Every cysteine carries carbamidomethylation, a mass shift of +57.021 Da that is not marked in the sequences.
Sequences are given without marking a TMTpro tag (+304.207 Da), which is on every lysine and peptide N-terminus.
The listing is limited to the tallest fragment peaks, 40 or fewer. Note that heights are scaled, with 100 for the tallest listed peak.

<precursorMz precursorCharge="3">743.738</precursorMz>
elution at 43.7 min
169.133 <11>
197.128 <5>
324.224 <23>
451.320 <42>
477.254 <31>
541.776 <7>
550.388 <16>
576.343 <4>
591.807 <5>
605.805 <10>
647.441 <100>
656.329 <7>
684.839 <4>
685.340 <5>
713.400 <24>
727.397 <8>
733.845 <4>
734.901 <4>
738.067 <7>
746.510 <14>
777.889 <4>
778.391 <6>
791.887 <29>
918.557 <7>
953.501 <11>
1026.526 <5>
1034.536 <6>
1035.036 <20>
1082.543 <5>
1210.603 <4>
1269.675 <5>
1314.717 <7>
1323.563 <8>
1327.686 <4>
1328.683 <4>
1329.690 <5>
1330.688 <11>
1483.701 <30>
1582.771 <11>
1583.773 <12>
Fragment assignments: 451.320: y1, 550.388: y2, 647.441: y3, 324.224: y3(2+), 746.510: y4, 918.557: y6, 576.343: b2, 953.501: b5, 477.254: b5(2+), 1082.543: b6, 541.776: b6(2+), 1210.603: b7, 605.805: b7(2+), 656.329: b8(2+), 684.839: b9(2+), 1483.701: b10, 1582.771: b11, 791.887: b11(2+), 733.845: b10-17(2+), 738.067: prec-17(3+), 169.133: VP-28 internal, 197.128: VP internal, 685.340: b9(2+) M+1, 1583.773: b11 M+1
Possible sequences: {"RDYVDEQTGDVPVK": "99%"}
Modifications: only the fixed ones | Theoretical neutral mass: 2228.1934 Da | Protein match: Syndetin (Vps50, Q8CI71) | Measured neutral mass: 2228.192 Da | Residues whose order the peaks leave open: R1-D2, Y3-D5

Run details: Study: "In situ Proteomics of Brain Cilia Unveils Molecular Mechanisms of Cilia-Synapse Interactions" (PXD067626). Sample source (organism): Mus musculus. Sample conditions: extract: streptavidin-enriched biotinylated proteins; fraction: fraction 3. Protein digestion was performed with trypsin. Acquired with HCD fragmentation.